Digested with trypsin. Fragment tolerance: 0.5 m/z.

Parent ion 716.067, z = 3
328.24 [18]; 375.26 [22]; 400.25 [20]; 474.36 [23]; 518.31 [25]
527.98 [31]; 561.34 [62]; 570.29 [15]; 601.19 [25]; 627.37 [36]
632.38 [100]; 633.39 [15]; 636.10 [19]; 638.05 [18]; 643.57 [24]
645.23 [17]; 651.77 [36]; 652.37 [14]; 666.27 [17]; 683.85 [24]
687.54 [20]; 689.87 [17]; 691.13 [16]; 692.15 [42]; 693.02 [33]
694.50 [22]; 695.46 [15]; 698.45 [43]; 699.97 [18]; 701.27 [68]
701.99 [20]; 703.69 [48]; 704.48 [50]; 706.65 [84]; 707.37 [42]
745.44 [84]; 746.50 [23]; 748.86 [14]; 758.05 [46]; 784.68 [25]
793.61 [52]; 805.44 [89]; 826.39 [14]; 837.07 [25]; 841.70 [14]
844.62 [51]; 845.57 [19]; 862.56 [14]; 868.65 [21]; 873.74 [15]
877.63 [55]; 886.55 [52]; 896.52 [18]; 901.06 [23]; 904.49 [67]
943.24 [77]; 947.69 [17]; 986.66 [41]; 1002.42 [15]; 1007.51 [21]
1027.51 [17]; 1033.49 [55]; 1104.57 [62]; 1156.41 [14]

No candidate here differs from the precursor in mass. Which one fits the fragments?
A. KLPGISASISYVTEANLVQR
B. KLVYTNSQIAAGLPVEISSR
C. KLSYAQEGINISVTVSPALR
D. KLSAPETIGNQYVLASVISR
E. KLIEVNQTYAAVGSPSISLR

KLSAPETIGNQYVLASVISR, labeled D.

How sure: 99%
Peaks accounted for: y3 = 375.26, b4 = 400.25, y4 = 474.36, y5 = 561.34, b11^2 = 570.29, y6 = 632.38, y6 M+1 = 633.39, b12^2 = 651.77, b13^2 = 701.27, y7 = 745.44, y7 M+1 = 746.50, b14^2 = 758.05, b15-H2O^2 = 784.68, b15^2 = 793.61, b16^2 = 837.07, y8 = 844.62, y8 M+1 = 845.57, b17^2 = 886.55, b18^2 = 943.24, b19^2 = 986.66, y9 = 1007.51